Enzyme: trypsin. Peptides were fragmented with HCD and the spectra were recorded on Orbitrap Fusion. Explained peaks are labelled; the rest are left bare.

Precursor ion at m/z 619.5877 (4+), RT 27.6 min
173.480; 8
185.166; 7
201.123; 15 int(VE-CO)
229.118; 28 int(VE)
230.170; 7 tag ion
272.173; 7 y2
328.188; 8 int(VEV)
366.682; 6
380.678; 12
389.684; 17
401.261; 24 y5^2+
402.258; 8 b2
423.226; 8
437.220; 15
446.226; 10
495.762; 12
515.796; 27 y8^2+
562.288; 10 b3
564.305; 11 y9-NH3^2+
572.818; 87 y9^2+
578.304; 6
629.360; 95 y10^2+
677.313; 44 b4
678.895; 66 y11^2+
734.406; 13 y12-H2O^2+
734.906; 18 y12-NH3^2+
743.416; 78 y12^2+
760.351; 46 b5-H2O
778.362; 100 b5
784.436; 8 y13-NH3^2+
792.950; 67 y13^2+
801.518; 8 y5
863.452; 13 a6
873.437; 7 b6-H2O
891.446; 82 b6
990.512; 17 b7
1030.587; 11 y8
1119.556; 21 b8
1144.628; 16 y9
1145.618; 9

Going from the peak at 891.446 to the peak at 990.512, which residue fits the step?
They sit 99.066 apart, and that matches valine (V) (residue mass 99.068).

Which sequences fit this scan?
{"(+229.16)-ATC(+57.02)DTIVEVLNGGDATK(+229.16)PR": "very strong, 99%"}

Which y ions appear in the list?
y2, y5, y8, y9, y10, y11, y12 and y13.

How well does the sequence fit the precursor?
Compared with the calculated m/z (619.5874), the error amounts to +0.5 ppm.

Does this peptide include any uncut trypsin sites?
No site was missed.

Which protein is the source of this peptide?
Uncharacterized protein (CHLRE_09g392867v5, A0A2K3DCH9), residues 1395 to 1413; the same sequence is also encoded elsewhere (other genes: 1).